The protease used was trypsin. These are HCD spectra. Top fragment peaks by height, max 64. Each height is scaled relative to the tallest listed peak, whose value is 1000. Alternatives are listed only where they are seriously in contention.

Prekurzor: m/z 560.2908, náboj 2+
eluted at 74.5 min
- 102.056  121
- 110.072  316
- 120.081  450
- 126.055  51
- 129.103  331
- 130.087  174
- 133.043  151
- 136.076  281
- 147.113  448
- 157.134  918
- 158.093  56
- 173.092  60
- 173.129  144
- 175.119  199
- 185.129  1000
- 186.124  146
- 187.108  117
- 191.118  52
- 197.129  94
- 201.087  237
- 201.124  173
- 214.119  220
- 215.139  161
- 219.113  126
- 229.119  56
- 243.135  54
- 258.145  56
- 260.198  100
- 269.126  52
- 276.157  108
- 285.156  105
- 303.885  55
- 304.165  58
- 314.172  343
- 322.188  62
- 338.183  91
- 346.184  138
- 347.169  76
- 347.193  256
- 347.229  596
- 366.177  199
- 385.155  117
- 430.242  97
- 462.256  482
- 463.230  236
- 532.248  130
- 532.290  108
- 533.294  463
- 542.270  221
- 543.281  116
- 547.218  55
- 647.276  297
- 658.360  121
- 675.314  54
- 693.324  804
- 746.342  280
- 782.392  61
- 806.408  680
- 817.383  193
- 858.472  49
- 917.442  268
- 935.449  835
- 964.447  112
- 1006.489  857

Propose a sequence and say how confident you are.
#1 IAELC[Carbamidomethyl]AN[Deamidated]SIK, probability 99%

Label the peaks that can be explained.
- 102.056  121 immonium E
- 110.072  316 none
- 120.081  450 none
- 126.055  51 none
- 129.103  331 y1-H2O
- 130.087  174 y1-NH3
- 133.043  151 immonium C(cam)
- 136.076  281 none
- 147.113  448 y1
- 157.134  918 a2
- 158.093  56 none
- 173.092  60 AE-CO internal
- 173.129  144 SI-CO internal
- 175.119  199 none
- 185.129  1000 b2
- 186.124  146 none
- 187.108  117 none
- 191.118  52 none
- 197.129  94 none
- 201.087  237 AE internal
- 201.124  173 SI internal
- 214.119  220 none
- 215.139  161 EL-CO internal
- 219.113  126 none
- 229.119  56 none
- 243.135  54 EL internal
- 258.145  56 y5-H2O²⁺
- 260.198  100 y2
- 269.126  52 none
- 276.157  108 none
- 285.156  105 none
- 303.885  55 none
- 304.165  58 none
- 314.172  343 b3
- 322.188  62 none
- 338.183  91 none
- 346.184  138 none
- 347.169  76 y6²⁺
- 347.193  256 none
- 347.229  596 y3
- 366.177  199 none
- 385.155  117 none
- 430.242  97 none
- 462.256  482 y4
- 463.230  236 none
- 532.248  130 none
- 532.290  108 none
- 533.294  463 y5
- 542.270  221 none
- 543.281  116 none
- 547.218  55 none
- 647.276  297 none
- 658.360  121 none
- 675.314  54 y6-H2O
- 693.324  804 y6
- 746.342  280 none
- 782.392  61 none
- 806.408  680 y7
- 817.383  193 none
- 858.472  49 none
- 917.442  268 y8-H2O
- 935.449  835 y8
- 964.447  112 none
- 1006.489  857 y9

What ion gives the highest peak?
Assignment for m/z 185.129: b2, i.e. the first 2 residues (IA), charge 1+.